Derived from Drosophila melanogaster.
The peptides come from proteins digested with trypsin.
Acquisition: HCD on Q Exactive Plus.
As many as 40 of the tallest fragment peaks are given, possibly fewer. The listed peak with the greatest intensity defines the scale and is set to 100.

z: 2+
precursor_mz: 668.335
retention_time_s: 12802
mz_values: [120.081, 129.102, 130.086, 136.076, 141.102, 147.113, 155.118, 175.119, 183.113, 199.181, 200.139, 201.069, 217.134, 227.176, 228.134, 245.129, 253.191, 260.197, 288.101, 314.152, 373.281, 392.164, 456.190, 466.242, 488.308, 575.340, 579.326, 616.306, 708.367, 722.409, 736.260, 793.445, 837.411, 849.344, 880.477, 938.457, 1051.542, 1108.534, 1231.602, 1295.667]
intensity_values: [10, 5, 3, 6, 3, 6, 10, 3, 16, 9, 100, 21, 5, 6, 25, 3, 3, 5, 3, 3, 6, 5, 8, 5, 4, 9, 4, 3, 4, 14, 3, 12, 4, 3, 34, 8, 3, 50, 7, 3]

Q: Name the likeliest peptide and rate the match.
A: NLC[+125.0477]SAFSDLLK (99%)

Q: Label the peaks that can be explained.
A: Imm-F 120.081 | y1-H2O 129.102 | y1-NH3 130.086 | y1 147.113 | a2 200.139 | b2 228.134 | y2 260.197 | y3 373.281 | b3 456.190 | y4 488.308 | y5 575.340 | y6 722.409 | y7 793.445 | y8 880.477 | y9 1108.534
Likely interfering peptide: LLSPFM[+15.9949]PFITEELYQR (3+, m/z 667.35): y1 175.119 | b2 227.176 | y3 466.242 | y4 579.326 | y5 708.367 | y6 837.411 | y7 938.457 | y8 1051.542 | y10 1295.667